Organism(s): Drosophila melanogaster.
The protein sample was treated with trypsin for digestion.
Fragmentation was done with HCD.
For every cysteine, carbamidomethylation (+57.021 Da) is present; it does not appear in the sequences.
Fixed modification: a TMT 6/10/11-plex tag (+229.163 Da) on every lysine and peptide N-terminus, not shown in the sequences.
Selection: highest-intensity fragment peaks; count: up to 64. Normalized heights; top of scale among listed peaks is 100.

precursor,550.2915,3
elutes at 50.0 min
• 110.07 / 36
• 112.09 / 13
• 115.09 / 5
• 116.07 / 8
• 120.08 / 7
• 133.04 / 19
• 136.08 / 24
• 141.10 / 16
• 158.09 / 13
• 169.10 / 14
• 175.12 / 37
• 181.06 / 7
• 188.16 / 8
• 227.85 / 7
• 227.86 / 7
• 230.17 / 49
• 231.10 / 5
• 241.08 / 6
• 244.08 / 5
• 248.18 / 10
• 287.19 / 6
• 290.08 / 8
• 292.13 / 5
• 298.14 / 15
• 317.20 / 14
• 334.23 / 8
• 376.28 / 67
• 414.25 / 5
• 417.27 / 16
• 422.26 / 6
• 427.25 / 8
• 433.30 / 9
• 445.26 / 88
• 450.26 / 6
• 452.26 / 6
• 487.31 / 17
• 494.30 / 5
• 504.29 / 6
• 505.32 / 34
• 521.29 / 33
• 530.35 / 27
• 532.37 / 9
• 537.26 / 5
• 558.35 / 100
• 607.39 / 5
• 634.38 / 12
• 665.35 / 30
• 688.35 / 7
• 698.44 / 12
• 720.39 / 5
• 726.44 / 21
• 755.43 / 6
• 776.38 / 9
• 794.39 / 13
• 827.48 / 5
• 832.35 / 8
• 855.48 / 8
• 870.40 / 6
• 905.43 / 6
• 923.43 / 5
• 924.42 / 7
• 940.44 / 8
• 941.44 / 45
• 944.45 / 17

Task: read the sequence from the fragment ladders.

The precursor, m/z 550.2915 with charge state 3+, has neutral mass 1647.853 Da.

Here is the y series, read from the C-terminus and starting from water plus a proton (19.018):
y1 376.28: +357.26 = K(+229.16)
y2 505.32: +129.04 = E
y3 665.35: +160.03 = C(+57.02)
y4 794.39: +129.04 = E
y5 923.43: +129.04 = E
MH+ - last y ion: 725.43 = a gap that this step does not resolve

Series: b; read from: N-terminus; start: a proton (1.007):
b1 317.20: +316.19 = S with the terminal +229.16
b2 445.26: +128.06 = Q
b3 558.35: +113.09 = L/I
b5 726.44: +168.09 = possibly A + P (order not shown)
b6 855.48: +129.04 = E

Reading, N- to C-terminus: SQL<168.09>EECEK (unresolved stretches are given as masses). L is written for L/I.

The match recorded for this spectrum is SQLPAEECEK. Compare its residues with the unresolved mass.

168.09 = PA (calculated 168.090)
The peptide's calculated mass is 1647.854 Da.

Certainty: confident, 99%
Peak assignments:
133.04 → C(cam) immonium
141.10 → internal PA-28
169.10 → internal PA
230.17 → cleaved tag
290.08 → internal EC
298.14 → internal PAE
317.20 → b1
376.28 → y1
417.27 → a2
427.25 → b2-18
445.26 → b2
487.31 → y2-18
505.32 → y2
530.35 → a3
537.26 → y7-18^2
558.35 → b3
665.35 → y3
698.44 → a5
726.44 → b5
776.38 → y4-18
794.39 → y4
827.48 → a6
855.48 → b6
905.43 → y5-18
923.43 → y5